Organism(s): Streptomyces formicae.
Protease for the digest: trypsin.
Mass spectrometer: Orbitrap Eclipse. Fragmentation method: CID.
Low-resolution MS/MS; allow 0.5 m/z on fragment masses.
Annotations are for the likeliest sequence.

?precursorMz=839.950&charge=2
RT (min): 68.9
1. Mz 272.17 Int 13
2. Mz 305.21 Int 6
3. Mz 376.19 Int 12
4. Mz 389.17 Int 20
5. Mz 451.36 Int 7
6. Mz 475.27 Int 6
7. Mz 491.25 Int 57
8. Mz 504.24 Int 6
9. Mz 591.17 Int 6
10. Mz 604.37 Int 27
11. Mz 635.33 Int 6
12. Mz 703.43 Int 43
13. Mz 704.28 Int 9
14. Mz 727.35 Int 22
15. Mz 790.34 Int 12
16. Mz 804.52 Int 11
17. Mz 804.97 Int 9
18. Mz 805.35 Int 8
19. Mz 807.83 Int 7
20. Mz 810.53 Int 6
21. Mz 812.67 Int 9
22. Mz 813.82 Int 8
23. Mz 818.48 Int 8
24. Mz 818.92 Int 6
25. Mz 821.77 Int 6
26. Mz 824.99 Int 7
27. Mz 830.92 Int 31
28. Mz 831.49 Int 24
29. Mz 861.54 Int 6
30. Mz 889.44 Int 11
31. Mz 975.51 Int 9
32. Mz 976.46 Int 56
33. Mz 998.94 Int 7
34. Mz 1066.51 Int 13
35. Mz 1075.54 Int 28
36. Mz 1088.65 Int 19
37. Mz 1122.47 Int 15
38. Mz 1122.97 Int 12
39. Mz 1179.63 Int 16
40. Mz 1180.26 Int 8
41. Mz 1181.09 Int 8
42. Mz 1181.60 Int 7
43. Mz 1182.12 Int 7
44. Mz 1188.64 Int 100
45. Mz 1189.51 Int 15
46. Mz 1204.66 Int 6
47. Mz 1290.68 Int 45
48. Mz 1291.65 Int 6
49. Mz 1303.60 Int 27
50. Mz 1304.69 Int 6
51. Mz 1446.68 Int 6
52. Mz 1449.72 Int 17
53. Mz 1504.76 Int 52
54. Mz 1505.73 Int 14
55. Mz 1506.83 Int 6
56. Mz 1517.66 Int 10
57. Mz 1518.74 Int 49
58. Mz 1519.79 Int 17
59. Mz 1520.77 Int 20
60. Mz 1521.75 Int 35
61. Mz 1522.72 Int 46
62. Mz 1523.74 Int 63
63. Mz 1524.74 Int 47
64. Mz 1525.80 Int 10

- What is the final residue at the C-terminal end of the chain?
  Arginine, symbol R.

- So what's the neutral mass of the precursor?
  It is 1677.885 Da, since (m/z − 1.00728) × 2 gives that value.

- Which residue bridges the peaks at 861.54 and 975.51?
  That is a gap of 113.97, so it matches asparagine (N) (residue mass 114.04).

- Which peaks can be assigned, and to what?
  272.17	y2-H2O
376.19	b1
389.17	y3
491.25	b2
504.24	y4
591.17	y5
604.37	b3
703.43	b4
790.34	b5
818.48	y7
830.92	parent-H2O 2+
861.54	b6
889.44	y8
975.51	b7
976.46	y9
1075.54	y10
1088.65	b8
1188.64	y11
1189.51	y11 iso1
1290.68	b10
1291.65	b10 iso1
1303.60	y12
1304.69	y12 iso1
1504.76	b12
1505.73	b12 iso1

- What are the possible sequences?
  [TMTpro]-ADLVSANLSDVDR (firm, 99%)